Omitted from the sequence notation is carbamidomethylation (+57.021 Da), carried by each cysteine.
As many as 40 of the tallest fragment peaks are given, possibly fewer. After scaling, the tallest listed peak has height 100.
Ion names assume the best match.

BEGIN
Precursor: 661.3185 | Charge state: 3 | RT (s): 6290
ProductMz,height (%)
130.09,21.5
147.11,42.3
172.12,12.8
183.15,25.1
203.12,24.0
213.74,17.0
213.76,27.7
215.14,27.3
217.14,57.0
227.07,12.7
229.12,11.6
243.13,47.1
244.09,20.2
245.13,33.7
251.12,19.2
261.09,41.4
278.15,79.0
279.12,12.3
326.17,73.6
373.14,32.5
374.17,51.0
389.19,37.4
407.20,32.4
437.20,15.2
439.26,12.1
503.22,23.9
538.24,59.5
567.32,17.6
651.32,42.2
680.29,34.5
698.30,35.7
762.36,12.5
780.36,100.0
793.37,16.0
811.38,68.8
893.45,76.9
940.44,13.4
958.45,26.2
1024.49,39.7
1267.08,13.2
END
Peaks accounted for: 147.11 -> y1 +K, 278.15 -> y2 +M, 407.20 -> y3 +E, 538.24 -> y4 +M, 651.32 -> y5 +I, 780.36 -> y6 +E, 893.45 -> y7 +I, 1024.49 -> y8 +M, 244.09 -> b2 +QD, 373.14 -> b3 +E, 698.30 -> b6 +PID, 811.38 -> b7 +L, 958.45 -> b8 +F, 130.09 -> y1-NH3, 389.19 -> y3-H2O, 762.36 -> y6-H2O, 227.07 -> b2-NH3, 680.29 -> b6-H2O, 793.37 -> b7-H2O, 940.44 -> b8-H2O, 215.14 -> int(IE-CO), 217.14 -> int(MI-CO), 229.12 -> int(ID), 243.13 -> int(IE), 245.13 -> int(MI), 251.12 -> int(FM-CO), 261.09 -> int(ME), 279.12 -> int(FM), 326.17 -> int(PID), 374.17 -> int(MIE), 439.26 -> int(PIDL), 503.22 -> int(EIME)
Match: QDEPIDLFMIEIMEMK
Estimated confidence: secure, 99%
Modifications: none | Calculated mass: 1980.9247 Da | Matched intensity: 89% | Bond coverage: 12 of 15 | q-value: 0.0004 | Protein: T-complex protein 1 subunit zeta (CCT6A, P40227) | Residues: 182-197 | Protein's organism: Homo sapiens | Order taken from the database: Q1-D2, P4-D6

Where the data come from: The sample analysed here came from Homo sapiens. Experimental condition: treatment: no cross-linker; extract: anti-CCT antibody immunoprecipitation. The peptides come from proteins digested with trypsin. Spectra from Q Exactive HF, fragmentation method HCD.